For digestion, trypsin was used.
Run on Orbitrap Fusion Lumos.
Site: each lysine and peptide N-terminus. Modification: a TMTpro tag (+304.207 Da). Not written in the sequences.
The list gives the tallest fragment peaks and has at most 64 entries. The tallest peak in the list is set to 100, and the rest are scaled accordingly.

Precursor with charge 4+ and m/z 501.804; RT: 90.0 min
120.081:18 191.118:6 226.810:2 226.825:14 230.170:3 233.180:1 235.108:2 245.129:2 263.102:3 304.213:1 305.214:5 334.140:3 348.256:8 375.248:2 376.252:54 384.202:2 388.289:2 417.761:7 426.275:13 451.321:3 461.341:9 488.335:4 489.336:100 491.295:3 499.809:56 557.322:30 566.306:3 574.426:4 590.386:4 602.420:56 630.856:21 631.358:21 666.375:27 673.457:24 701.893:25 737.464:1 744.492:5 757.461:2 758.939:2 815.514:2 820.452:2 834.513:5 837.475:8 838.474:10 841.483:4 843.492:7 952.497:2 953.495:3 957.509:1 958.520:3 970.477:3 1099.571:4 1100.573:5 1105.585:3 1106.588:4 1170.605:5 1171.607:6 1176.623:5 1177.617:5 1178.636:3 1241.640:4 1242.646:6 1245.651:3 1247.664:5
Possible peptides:
  ALLAAFDFPFRK, confident
Chemical formula: C85[13C]14H152N18[15N]4O21; Calculated mass: 2003.1853 Da; Intensity explained: 77%; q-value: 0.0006; Residues the ladder does not order: P9-F10
Matched peaks: [(451.321, "y1"), (304.213, "y2++"), (426.275, "y4++"), (499.809, "y5++"), (557.322, "y6++"), (630.856, "y7++"), (666.375, "y8++"), (701.893, "y9++"), (376.252, "b1"), (489.336, "b2"), (602.420, "b3"), (673.457, "b4"), (744.492, "b5"), (737.464, "y3-NH3"), (834.513, "y4-NH3"), (417.761, "y4-NH3++"), (491.295, "y5-NH3++"), (348.256, "a1"), (461.341, "a2"), (574.426, "a3"), (235.108, "int(FD-CO)"), (245.129, "int(FP)"), (263.102, "int(FD)"), (334.140, "int(AFD)"), (120.081, "Imm-F"), (305.214, "tag ion"), (631.358, "y7++ isotope")]